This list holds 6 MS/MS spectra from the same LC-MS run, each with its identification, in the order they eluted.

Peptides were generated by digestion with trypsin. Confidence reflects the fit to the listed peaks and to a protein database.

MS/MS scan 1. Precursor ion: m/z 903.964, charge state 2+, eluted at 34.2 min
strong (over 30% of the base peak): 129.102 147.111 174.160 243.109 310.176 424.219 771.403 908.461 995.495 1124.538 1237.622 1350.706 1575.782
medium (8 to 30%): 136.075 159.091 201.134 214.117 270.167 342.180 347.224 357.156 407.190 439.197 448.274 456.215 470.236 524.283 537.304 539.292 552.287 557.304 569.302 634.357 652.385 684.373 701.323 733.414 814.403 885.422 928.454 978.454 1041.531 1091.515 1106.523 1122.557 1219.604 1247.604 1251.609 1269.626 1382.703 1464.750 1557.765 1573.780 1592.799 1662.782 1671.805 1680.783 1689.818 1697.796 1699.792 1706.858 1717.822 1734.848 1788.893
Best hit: VNQNLLESHSFINYK as its M+1 isotope (0.99)
Molecular formula: C81H124N22O25 | Monoisotopic mass: 1804.9108 Da | Backbone bonds with an ion: 14 of 14 | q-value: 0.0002 | Precursor neutral mass: 1805.913 Da (M+1 peak) | Residues the ladder does not order: none
Peaks accounted for: y1-H2O+ = 129.102 | imm(Y) = 136.075 | y1+ = 147.111 | b2+ = 214.117 | int NQ = 243.109 | y2+ = 310.176 | b3+ = 342.180 | y3-NH3+ = 407.190 | y3+ = 424.219 | b4-NH3+ = 439.197 | b4+ = 456.215 | int NQNL = 470.236 | y4+ = 537.304 | b5+ = 569.302 | y5+ = 684.373 | y6+ = 771.403 | y7+ = 908.461 | y8+ = 995.495 | y9-H2O+ = 1106.523 | b10+ = 1122.557 | y9+ = 1124.538 | y10-H2O+ = 1219.604 | y10+ = 1237.622 | b11-H2O+ = 1251.609 | b11+ = 1269.626 | y11+ = 1350.706 | b12+ = 1382.703 | y12+ = 1464.750 | y13-NH3+ = 1575.782 | y13+ = 1592.799 | y14-NH3+ = 1689.818 | y14+ = 1706.858

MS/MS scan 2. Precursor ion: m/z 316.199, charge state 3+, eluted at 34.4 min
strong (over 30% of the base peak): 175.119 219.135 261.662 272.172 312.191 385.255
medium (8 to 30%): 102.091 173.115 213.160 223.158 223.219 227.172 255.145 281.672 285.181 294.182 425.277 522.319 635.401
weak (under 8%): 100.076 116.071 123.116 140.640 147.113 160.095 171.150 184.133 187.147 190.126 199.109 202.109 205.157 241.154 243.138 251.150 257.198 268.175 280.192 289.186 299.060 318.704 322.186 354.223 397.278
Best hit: (+26.02)-ITALHLPR (0.90)
Monoisotopic mass: 945.5760 Da | Backbone bonds with an ion: 6 of 7 | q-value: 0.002 | Precursor neutral mass: 945.575 Da | Residues the ladder does not order: I1-T2
Peaks accounted for: y1+ = 175.119 | a2+ = 213.160 | b2+ = 241.154 | int LH = 251.150 | y2-NH3+ = 255.145 | y4++ = 261.662 | y2+ = 272.172 | b5++ = 281.672 | b3-H2O+ = 294.182 | b3+ = 312.191 | int ALH = 322.186 | y3+ = 385.255 | b4+ = 425.277 | y4+ = 522.319 | y5+ = 635.401

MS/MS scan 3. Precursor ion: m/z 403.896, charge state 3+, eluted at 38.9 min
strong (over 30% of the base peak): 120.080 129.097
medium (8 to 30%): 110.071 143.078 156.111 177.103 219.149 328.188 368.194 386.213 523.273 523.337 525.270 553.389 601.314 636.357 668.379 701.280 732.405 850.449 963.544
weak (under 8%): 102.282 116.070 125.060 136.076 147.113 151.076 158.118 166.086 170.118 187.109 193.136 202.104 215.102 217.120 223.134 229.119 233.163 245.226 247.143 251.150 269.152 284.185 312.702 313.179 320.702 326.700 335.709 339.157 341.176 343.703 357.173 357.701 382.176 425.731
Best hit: FVIDVLHPNR (0.99)
Molecular formula: C56H88N16O14 | Monoisotopic mass: 1208.6666 Da | Backbone bonds with an ion: 5 of 9 | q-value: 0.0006 | Precursor neutral mass: 1208.666 Da | Cleavage: one end was not made by the enzyme | Residues the ladder does not order: F1-V2, D4-V5, P8-R10
Peaks accounted for: imm(H) = 110.071 | imm(F) = 120.080 | int DV-CO = 187.109 | int DV = 215.102 | a2+ = 219.149 | int ID = 229.119 | b2+ = 247.143 | int LH = 251.150 | int VID = 328.188 | y3+ = 386.213 | y7++ = 425.731 | y4+ = 523.273 | y5+ = 636.357 | y7+ = 850.449 | y8+ = 963.544

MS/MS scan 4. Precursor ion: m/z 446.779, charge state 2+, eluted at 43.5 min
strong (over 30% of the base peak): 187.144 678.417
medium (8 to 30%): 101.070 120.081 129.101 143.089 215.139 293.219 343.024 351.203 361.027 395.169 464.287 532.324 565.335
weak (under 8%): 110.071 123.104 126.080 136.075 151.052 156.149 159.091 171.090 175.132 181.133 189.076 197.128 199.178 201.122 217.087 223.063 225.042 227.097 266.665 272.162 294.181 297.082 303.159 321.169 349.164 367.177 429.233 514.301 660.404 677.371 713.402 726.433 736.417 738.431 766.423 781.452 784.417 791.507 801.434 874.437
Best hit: TLITIGFK (0.99)
Molecular formula: C43H73N9O11 | Monoisotopic mass: 891.5430 Da | Backbone bonds with an ion: 6 of 7 | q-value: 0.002 | Precursor neutral mass: 891.543 Da | Cleavage: one end was not made by the enzyme | Residues the ladder does not order: F7-K8
Peaks accounted for: imm(F) = 120.081 | y1-H2O+ = 129.101 | a2+ = 187.144 | b2-H2O+ = 197.128 | b2+ = 215.139 | int TIG = 272.162 | y2+ = 294.181 | y3+ = 351.203 | y4+ = 464.287 | y5+ = 565.335 | y6-H2O+ = 660.404 | y6+ = 678.417 | y7+ = 791.507

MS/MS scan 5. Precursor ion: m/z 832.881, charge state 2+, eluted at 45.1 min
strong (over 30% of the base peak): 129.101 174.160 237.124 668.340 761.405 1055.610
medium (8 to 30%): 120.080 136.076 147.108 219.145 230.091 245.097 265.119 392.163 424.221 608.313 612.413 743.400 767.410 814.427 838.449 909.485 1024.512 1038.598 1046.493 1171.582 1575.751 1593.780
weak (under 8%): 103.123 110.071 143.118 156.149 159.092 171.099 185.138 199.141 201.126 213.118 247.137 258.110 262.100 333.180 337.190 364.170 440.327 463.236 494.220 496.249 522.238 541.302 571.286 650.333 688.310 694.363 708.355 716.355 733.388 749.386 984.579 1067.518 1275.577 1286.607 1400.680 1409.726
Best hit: TYNDFDAAVPFGGYK (0.99)
Molecular formula: C78H105N17O24 | Monoisotopic mass: 1663.7518 Da | Backbone bonds with an ion: 10 of 14 | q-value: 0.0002 | Precursor neutral mass: 1663.747 Da | Cleavage: one end was not made by the enzyme | Residues the ladder does not order: T1-Y2, G12-K15
Peaks accounted for: imm(F) = 120.080 | y1-H2O+ = 129.101 | imm(Y) = 136.076 | a2+ = 237.124 | int DAA = 258.110 | b2+ = 265.119 | y4+ = 424.221 | int PFGGY = 522.238 | y5+ = 571.286 | y6+ = 668.340 | y7+ = 767.410 | y8+ = 838.449 | y9+ = 909.485 | y10+ = 1024.512 | y11+ = 1171.582 | y12+ = 1286.607

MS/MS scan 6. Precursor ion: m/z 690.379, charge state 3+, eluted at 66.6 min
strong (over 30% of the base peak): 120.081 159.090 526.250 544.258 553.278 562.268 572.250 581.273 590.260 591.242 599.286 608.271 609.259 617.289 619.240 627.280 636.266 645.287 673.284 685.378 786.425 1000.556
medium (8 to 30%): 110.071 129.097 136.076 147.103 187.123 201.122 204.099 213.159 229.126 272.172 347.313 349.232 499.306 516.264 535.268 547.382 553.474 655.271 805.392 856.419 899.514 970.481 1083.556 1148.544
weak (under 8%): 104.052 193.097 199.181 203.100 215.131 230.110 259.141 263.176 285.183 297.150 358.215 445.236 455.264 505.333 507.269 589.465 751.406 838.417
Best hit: GSIDQVQQLVTITWVQPR as its M+1 isotope (0.90)
Molecular formula: C92H150N26O28 | Monoisotopic mass: 2067.1113 Da | Backbone bonds with an ion: 6 of 17 | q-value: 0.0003 | Precursor neutral mass: 2068.115 Da (M+1 peak) | Residues the ladder does not order: G1-Q8, L9-V10, W14-Q16, P17-R18
Peaks accounted for: imm(W) = 159.090 | y2+ = 272.172 | y5+ = 685.378 | y6+ = 786.425 | b8+ = 856.419 | y7+ = 899.514 | y8+ = 1000.556